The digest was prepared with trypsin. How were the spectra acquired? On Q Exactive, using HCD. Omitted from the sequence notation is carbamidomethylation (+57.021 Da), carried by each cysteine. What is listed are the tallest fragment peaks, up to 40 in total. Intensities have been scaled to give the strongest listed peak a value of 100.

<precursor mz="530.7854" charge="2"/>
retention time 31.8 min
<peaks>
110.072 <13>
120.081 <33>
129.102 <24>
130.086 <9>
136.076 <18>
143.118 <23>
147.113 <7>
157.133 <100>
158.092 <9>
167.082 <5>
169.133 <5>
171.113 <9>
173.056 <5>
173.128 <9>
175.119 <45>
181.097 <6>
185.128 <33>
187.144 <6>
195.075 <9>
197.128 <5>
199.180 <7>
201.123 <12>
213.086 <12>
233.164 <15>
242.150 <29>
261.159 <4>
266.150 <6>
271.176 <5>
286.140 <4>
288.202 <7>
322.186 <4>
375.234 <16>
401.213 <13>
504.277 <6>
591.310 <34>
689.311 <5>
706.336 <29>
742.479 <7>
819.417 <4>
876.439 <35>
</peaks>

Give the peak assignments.
175.119: y1; 288.202: y2; 375.234: y3; 504.277: y4; 591.310: y5; 706.336: y6; 819.417: y7; 876.439: y8; 185.128: b2; 242.150: b3; 158.092: y1-NH3; 271.176: y2-NH3; 689.311: y6-NH3; 157.133: a2; 143.118: LG-CO internal; 171.113: LG internal; 173.128: SI-CO internal; 201.123: SI internal; 286.140: GLD internal

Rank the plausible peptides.
ALGLDSESIR, probability 0.99